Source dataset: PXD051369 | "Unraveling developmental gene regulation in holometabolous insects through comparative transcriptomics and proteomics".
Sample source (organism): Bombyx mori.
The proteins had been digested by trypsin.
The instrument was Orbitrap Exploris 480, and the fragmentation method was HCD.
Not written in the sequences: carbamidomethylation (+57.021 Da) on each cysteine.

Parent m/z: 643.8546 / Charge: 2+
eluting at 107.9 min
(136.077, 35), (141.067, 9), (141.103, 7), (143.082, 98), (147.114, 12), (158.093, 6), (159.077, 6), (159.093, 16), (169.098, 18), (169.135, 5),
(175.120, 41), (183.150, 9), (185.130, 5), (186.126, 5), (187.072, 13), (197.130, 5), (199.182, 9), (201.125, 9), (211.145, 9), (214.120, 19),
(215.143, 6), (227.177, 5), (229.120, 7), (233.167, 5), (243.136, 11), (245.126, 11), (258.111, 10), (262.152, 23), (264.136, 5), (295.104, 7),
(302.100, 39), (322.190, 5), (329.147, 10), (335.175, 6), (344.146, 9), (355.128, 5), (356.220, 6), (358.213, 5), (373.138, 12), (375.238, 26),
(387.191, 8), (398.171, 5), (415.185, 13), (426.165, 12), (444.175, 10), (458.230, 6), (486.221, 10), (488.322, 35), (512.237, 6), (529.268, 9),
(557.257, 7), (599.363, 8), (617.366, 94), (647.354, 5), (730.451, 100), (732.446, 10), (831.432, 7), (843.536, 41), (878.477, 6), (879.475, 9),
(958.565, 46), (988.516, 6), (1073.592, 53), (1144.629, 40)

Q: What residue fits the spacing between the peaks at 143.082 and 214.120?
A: Here the gap is 71.038, a match for alanine (A) with its residue mass of 71.037.

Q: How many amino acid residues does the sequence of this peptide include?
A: A total of 12 residues.

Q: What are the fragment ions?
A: 175.12 y1, 262.15 y2, 375.24 y3, 488.32 y4, 617.37 y5, 730.45 y6, 843.54 y7, 958.57 y8, 1073.59 y9, 1144.63 y10, 143.08 b2, 214.12 b3, 329.15 b4, 444.18 b5, 557.26 b6, 158.09 y1-NH3, 245.13 y2-NH3, 358.21 y3-NH3, 426.17 b5-H2O, 186.13 a3, 529.27 a6, 159.08 internal AD-CO, 187.07 internal AD, 199.18 internal LI-CO, 201.13 internal IS, 227.18 internal LI, 229.12 internal DL, 243.14 internal IE, 258.11 internal AAD, 302.10 internal ADD, 344.15 internal DDL, 356.22 internal LIE, 373.14 internal AADD, 415.19 internal ADDL

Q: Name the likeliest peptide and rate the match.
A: AAADDLIEIISR
Confidence: almost certain

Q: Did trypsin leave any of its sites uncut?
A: No missed sites.

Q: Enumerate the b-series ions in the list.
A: b2, b3, b4, b5 and b6.